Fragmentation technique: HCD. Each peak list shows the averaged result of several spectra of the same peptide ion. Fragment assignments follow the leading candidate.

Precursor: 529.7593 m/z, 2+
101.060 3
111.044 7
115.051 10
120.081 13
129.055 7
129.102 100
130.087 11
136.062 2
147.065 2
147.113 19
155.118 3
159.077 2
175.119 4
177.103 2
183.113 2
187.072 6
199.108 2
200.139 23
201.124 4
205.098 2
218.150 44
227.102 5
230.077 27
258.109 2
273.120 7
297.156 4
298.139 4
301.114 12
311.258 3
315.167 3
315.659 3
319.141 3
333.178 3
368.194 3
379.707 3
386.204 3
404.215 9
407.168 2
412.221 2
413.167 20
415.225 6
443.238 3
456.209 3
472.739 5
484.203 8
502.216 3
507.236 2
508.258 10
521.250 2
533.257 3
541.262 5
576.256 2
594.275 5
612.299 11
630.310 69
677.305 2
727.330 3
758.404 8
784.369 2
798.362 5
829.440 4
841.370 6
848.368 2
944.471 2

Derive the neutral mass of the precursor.
From (m/z − 1.00728) × 2 we get 1057.504 Da.

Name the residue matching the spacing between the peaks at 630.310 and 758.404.
The spacing of 128.094 matches lysine (K), whose residue mass is 128.095.

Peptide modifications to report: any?
Yes. Modification(s): carbamylation on the N-terminus.

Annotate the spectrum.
{"115.051": "b1+", "129.102": "y1-H2O+", "130.087": "y1-NH3+", "147.113": "y1+", "159.077": "internal-DA-CO", "187.072": "internal-DA", "199.108": "internal-PE-CO", "200.139": "y2-H2O+", "201.124": "y2-NH3+", "218.150": "y2+", "227.102": "internal-PE", "230.077": "b2+", "258.109": "internal-ADA", "273.120": "a3+", "298.139": "internal-PEA", "301.114": "b3+", "315.167": "y3-H2O+", "315.659": "y6++", "333.178": "y3+", "379.707": "y7++", "386.204": "y4-H2O+", "404.215": "y4+", "412.221": "internal-DAKP", "413.167": "internal-PEAD", "415.225": "y8++", "472.739": "y9++", "484.203": "internal-PEADA", "508.258": "b5-H2O+", "521.250": "p-NH3++", "533.257": "y5+", "612.299": "y6-H2O+", "630.310": "y6+", "758.404": "y7+", "829.440": "y8+", "841.370": "b8+", "944.471": "y9+"}

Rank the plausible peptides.
(+43.01)-ADAKPEADAK (0.99)

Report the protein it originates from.
FKBP-type peptidyl-prolyl cis-trans isomerase FkpA (fkpA, P45523), residues 254 to 263.